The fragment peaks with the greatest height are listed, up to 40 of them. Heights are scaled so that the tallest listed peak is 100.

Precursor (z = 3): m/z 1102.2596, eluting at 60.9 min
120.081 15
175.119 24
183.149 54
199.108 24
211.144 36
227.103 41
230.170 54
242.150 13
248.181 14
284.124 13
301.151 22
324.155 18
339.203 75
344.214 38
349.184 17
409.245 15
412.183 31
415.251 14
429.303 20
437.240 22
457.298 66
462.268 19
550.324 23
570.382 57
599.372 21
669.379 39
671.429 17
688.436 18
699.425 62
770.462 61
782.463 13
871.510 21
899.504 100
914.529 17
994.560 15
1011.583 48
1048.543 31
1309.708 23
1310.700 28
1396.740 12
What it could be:
#1 [TMT6plex]-NLIEAEPEGQPLQLFSPSNPPEIIISSR - 0.99
Modified residues: a TMT 6/10/11-plex tag on the N-terminus
Formula: C145[13C]4H239N36[15N]O47
Calculated monoisotopic mass: 3303.7554 Da
Cleavages seen: 15 of 27
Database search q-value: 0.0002
Taxon: Rattus norvegicus
Measured neutral mass: 3303.757 Da
Peaks accounted for: 120.08 = immonium F | 175.12 = y1 | 183.15 = int PL-CO | 199.11 = int EP-CO | 211.14 = int PL | 227.10 = int EP | 230.17 = whole tag | 242.15 = int LQ | 284.12 = int PEG | 324.16 = int PPE | 339.20 = int QPL | 344.21 = b1 | 349.18 = y3 | 409.25 = y7++ | 412.18 = int PEGQ | 429.30 = a2 | 437.24 = int PPEI | 457.30 = b2 | 462.27 = y4 | 550.32 = int PPEII | 570.38 = b3 | 671.43 = a4 | 688.44 = y6 | 699.43 = b4 | 770.46 = b5 | 871.51 = a6 | 899.50 = b6 | 914.53 = y8 | 994.56 = y9-NH3 | 1011.58 = y9 | 1309.71 = y12 | 1396.74 = y13

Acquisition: The sample was taken from Rattus norvegicus. Digestion: trypsin. MS/MS on Orbitrap Fusion, fragmentation by HCD.